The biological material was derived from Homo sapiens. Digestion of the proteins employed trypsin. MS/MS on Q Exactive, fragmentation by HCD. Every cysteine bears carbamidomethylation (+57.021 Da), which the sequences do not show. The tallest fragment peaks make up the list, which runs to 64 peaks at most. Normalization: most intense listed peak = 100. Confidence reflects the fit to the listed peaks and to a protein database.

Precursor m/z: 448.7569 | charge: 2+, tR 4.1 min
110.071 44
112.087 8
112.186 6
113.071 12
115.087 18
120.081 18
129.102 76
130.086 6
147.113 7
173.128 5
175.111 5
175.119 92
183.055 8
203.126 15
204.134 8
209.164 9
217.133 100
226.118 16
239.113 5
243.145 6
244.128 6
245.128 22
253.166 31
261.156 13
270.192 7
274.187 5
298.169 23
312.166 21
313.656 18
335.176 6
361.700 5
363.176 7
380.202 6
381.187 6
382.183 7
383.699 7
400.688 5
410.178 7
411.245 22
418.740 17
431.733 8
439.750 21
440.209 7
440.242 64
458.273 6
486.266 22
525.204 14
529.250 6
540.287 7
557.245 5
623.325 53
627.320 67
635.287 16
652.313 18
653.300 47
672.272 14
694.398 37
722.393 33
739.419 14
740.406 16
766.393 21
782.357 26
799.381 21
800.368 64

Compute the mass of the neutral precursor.
895.499 Da, which is the difference m/z − 1.00728 multiplied by 2.

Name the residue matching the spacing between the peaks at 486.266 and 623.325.
Subtraction gives 137.059, which matches the residue mass of histidine (H) (137.059).

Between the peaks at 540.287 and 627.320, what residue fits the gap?
The gap is 87.033, which matches serine (S), residue mass 87.032.

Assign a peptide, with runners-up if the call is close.
LRSEHVR, confident, 98%

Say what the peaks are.
- y1, 175.119
- y2, 274.187
- y3, 411.245
- y4, 540.287
- y5, 627.320
- b2, 270.192
- b4, 486.266
- b5, 623.325
- b5^2+, 312.166
- b6, 722.393
- b6^2+, 361.700
- y6-17, 766.393
- y6-17^2+, 383.699
- b2-17, 253.166
- a4, 458.273
- a6, 694.398
- prec-18^2+, 439.750
- prec-17^2+, 440.242
- immonium H, 110.071
- immonium R-17, 112.087

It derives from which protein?
Adenylate cyclase type 5 (ADCY5, O95622), residues 732 to 738.

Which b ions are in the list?
b2, b4, b5 and b6.